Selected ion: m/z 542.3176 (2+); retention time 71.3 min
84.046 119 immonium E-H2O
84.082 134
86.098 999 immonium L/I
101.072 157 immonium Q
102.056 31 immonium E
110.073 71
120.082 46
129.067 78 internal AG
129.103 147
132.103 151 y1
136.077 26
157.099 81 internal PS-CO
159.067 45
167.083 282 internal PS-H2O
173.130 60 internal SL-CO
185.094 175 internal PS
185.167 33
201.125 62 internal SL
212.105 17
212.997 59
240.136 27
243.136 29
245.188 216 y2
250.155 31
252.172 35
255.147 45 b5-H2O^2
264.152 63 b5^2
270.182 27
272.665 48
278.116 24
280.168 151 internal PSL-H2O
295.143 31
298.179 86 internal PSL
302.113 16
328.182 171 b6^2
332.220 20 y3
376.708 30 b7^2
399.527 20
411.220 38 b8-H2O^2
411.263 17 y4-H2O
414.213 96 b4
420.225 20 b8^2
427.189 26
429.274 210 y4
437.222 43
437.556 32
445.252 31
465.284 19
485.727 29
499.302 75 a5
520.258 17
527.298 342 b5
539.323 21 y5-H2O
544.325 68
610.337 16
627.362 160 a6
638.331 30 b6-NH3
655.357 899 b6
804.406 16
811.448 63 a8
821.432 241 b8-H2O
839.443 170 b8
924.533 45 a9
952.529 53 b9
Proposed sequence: REAGIQPSLL (99%)
PTMs: none | Error: +11.3 ppm | Bonds covered: 6 of 9 | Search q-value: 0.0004 | Source protein: Melanotransferrin (MELTF, P08582) | Residues whose order the peaks leave open: R1-G4

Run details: This one is from Homo sapiens. A protease was not used on the sample before the peptides were measured. How were the spectra acquired? On Q Exactive HF, using HCD.